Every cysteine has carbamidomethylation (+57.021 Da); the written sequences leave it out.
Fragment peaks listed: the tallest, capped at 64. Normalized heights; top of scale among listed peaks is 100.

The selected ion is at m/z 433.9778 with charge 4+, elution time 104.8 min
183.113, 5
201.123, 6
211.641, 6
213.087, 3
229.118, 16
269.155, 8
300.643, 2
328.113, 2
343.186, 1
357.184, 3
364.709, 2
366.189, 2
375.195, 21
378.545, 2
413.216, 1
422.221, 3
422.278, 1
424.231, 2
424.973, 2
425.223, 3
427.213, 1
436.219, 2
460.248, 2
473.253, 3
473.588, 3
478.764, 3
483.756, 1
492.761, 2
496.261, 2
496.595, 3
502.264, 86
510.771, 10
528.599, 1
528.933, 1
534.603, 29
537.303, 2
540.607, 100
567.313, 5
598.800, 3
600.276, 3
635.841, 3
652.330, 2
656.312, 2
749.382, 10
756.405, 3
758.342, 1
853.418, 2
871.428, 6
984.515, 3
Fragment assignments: 422.28 = y(3) +FKK | 211.64 = y(3)++ | 537.30 = y(4) +D | 269.16 = y(4)++ | 652.33 = y(5) +D | 749.38 = y(6) +P | 375.20 = y(6)++ | 460.25 = y(8)++ +GL | 510.77 = y(9)++ +T | 567.31 = y(10)++ +I | 378.55 = y(10)+++ | 635.84 = y(11)++ +H | 424.23 = y(11)+++ | 473.25 = y(12)+++ +F | 502.26 = y(13)+++ +S | 540.61 = y(14)+++ +D | 229.12 = b(2) +ID | 600.28 = b(5) +SFH | 300.64 = b(5)++ | 357.18 = b(6)++ +I | 871.43 = b(8) +TG | 436.22 = b(8)++ | 984.52 = b(9) +L | 492.76 = b(9)++ | 598.80 = b(11)++ +PD | 656.31 = b(12)++ +D | 366.19 = y(6)-H2O++ | 853.42 = b(8)-H2O | 427.21 = b(8)-H2O++ | 483.76 = b(9)-H2O++ | 201.12 = a(2) | 213.09 = int PD | 328.11 = int PDD | 473.59 = y(12)+++ iso1
Interpretation: IDSFHITGLPDDFKK
Estimated confidence: 90%
Modified residues: none
Calculated monoisotopic mass: 1731.8832 Da
Bond coverage: 12 of 14
Order not fixed by the main ion series: F13-K15

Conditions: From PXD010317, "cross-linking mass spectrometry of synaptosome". Sample origin: Mus musculus. Proteins were subjected to digestion with trypsin. Which instrument and fragmentation? LTQ Orbitrap Elite and CID.